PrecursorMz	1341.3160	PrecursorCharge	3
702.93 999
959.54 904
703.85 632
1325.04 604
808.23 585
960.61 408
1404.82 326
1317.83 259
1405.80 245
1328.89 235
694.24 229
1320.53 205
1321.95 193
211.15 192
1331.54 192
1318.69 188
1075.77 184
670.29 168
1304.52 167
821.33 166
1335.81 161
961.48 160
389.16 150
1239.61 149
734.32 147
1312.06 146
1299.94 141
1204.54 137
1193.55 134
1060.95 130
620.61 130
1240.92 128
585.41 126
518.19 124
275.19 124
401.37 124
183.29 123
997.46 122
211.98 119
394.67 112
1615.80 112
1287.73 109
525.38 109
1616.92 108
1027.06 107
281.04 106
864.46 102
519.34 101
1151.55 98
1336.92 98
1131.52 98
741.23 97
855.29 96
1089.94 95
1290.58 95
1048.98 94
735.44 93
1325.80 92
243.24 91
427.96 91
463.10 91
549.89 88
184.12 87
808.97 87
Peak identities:
275.19 y2 +QK
389.16 y3 +N
518.19 y4 +E
734.32 y6 +SE
959.54 y8 +PQ
1193.55 y10 +SF
1404.82 y12 +PN
702.93 y12^2
808.23 y14^2 +PI
864.46 y15^2 +L
243.24 b4^2
741.23 b6 +QQ
1239.61 b10
620.61 b10^2
1204.54 b22^2
1290.58 y11-NH3
1151.55 b9-NH3
960.61 y8+i
1405.80 y12+i
Plausible peptides: {"DTMHQQQWLAVIEELGGTEGALPIPNSFPQSEENQK": 0.90}
Mods: none; Calculated monoisotopic mass: 4020.9164 Da; Precursor error: +2.4 ppm; Matched intensity: 42%; Cleavages seen: 12 of 35; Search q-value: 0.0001; Observed mass: 4020.926 Da

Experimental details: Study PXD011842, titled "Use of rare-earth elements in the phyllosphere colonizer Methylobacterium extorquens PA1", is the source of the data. Taxonomy: Methylorubrum extorquens PA1. Cells lysed in 8 M urea by sonication, reduced with TCEP, alkylated with iodoacetamide, trypsin-digested, C18-desalted; nanoLC on a 50 cm EASY-Spray C18 column, Orbitrap Fusion DDA top-speed with HCD and ion-trap MS2. The sample: strain: PA1; material: bacterial cells; setting: in planta (Arabidopsis thaliana phyllosphere). Protease used: trypsin. Peptides were fragmented with HCD and the spectra were recorded on Orbitrap Fusion. Fragment m/z values are accurate only to about 0.5.